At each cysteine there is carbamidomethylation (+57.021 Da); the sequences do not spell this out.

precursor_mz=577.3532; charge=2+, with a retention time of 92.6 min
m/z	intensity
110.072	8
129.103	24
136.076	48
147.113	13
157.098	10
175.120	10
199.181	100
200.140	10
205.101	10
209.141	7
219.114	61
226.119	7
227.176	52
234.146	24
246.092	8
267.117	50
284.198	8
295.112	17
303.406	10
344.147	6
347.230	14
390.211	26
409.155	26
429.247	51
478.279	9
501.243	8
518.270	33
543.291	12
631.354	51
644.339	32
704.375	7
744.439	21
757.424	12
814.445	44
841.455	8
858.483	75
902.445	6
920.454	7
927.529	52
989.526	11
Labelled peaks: 199.181: a(2); 227.176: b(2); 927.529: y(9); 429.247: y(4); 814.445: y(8); 644.339: y(6); 129.103: y(1)-H2O; 147.113: y(1); 757.424: y(7); 543.291: y(5); 284.198: internal ILG
Peptide call: LILGITNPQGK, high
Modifications: none
Calculated monoisotopic mass: 1152.6867 Da
Precursor mass error: +4.5 ppm
Backbone bonds with an ion: 7 of 10
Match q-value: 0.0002
From protein: Phosphoenolpyruvate carboxykinase [GTP] (Pepck2, Q7JXB5)
Location: 284-294
Precursor neutral mass: 1152.692 Da
Order taken from the database: P8-G10

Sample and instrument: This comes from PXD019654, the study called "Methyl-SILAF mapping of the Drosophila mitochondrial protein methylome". The sample originates from Drosophila melanogaster. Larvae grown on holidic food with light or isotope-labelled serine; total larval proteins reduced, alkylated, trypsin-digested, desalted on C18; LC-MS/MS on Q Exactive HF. Digested with trypsin. Fragment ions were generated by HCD.